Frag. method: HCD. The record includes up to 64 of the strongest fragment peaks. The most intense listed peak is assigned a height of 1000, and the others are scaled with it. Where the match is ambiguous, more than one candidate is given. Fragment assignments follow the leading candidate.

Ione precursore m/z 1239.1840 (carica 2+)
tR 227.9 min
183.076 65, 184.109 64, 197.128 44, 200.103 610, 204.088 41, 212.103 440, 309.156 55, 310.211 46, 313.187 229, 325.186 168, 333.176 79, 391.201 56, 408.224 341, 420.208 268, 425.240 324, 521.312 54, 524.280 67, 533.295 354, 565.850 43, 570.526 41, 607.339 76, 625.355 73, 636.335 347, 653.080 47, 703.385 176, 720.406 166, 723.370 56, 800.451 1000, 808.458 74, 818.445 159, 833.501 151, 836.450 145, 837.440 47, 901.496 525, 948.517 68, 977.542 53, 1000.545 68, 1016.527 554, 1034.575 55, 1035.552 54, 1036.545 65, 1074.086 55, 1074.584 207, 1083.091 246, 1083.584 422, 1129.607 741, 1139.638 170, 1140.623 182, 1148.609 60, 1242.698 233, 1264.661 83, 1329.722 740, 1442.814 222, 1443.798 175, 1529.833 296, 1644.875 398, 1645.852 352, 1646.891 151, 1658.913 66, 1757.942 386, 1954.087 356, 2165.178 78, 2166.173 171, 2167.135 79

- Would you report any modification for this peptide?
  None.

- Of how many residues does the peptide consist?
  Peptide length = 24 residues.

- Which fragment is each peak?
  333.176 y3 +GEK
420.208 y4 +S
533.295 y5 +L
703.385 y7 +GI
800.451 y8 +P
901.496 y9 +T
1016.527 y10 +D
1129.607 y11 +I
1242.698 y12 +I
1329.722 y13 +S
1442.814 y14 +I
1529.833 y15 +S
1644.875 y16 +D
1757.942 y17 +L
1954.087 y19 +PV
977.542 y19(2+)
1034.575 y20(2+) +N
2165.178 y21 +P
1083.091 y21(2+)
1139.638 y22(2+) +L
200.103 b2 +AQ
313.187 b3 +L
524.280 b5 +PN
720.406 b7 +PV
833.501 b8 +L
948.517 b9 +D
1035.552 b10 +S
1148.609 b11 +I
1074.086 y21-18(2+)
1074.584 y21-17(2+)
183.076 b2-17
1443.798 b14-18
184.109 int. PN-28
197.128 int. PV
212.103 int. PN
309.156 int. PNP
310.211 int. PVL
325.186 int. LPN
408.224 int. PNPV
425.240 int. PVLD
521.312 int. PNPVL
625.355 int. PVLDSI
636.335 int. PNPVLD
1083.584 y21(2+) iso1
2166.173 y21 iso1

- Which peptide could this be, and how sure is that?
  AQLPNPVLDSISIIDTPGILSGEK, 99%